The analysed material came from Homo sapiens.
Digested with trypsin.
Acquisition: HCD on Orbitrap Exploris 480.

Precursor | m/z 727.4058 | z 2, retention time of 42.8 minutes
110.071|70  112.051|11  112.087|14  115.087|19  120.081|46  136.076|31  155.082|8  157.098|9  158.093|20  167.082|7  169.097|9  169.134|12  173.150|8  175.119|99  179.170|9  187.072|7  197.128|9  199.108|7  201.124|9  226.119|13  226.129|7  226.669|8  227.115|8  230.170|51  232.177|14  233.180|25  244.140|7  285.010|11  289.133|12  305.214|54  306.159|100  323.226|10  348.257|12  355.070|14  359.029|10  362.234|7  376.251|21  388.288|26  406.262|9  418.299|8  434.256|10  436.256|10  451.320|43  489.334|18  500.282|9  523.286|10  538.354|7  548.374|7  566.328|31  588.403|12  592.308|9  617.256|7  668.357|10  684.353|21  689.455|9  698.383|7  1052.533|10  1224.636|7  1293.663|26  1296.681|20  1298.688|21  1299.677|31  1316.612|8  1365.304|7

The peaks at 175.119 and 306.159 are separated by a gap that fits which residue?
It works out to 131.040, which fits methionine (M) (residue mass 131.040).

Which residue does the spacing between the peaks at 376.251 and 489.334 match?
Subtraction gives 113.083, which matches the residue mass of leucine or isoleucine (L/I) (113.084).

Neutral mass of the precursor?
From (m/z − 1.00728) × 2 we get 1452.797 Da.

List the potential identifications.
1. (+304.21)-ALVTLSSGDMR	0.99

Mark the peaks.
175.119: y1 | 306.159: y2 | 376.251: b1 | 489.334: b2 | 588.403: b3 | 689.455: b4 | 158.093: y1-NH3 | 289.133: y2-NH3 | 348.257: a1 | 112.087: imm. R-NH3 | 305.214: whole tag